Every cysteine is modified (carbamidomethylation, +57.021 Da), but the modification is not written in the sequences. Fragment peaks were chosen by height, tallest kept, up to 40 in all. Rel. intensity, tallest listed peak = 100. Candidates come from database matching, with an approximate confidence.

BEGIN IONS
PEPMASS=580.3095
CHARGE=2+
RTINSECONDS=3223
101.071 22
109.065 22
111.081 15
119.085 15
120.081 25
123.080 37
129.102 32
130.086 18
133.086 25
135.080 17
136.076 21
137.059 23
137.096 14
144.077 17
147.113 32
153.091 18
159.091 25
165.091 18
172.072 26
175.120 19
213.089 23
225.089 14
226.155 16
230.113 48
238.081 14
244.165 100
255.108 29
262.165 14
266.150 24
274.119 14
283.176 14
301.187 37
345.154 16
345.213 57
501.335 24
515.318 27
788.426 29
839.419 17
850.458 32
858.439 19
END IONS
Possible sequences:
- [Carbamyl]-QTVSWAVTPK, probability 85%
Modifications: carbamylation on the N-terminus | Formula: C52H82N14O16 | Calculated monoisotopic mass: 1158.6033 Da | Backbone bonds with an ion: 6 of 9 | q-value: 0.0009 | Measured neutral mass: 1158.604 Da
Peaks accounted for: 101.071: Imm-Q, 129.102: y1-H2O, 130.086: y1-NH3, 144.077: a1, 147.113: y1, 159.091: Imm-W, 172.072: b1, 226.155: y2-H2O, 244.165: y2, 255.108: b2-H2O, 345.154: internal-SWA, 345.213: y3, 515.318: y5, 788.426: y7

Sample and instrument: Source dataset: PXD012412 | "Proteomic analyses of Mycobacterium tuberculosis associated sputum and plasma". Species in the dataset: Mycobacterium tuberculosis and Homo sapiens. Sample details: material: blood plasma; extract: FASP tryptic digest. Cleaved with trypsin. MS2 spectra: HCD, acquired on Q Exactive.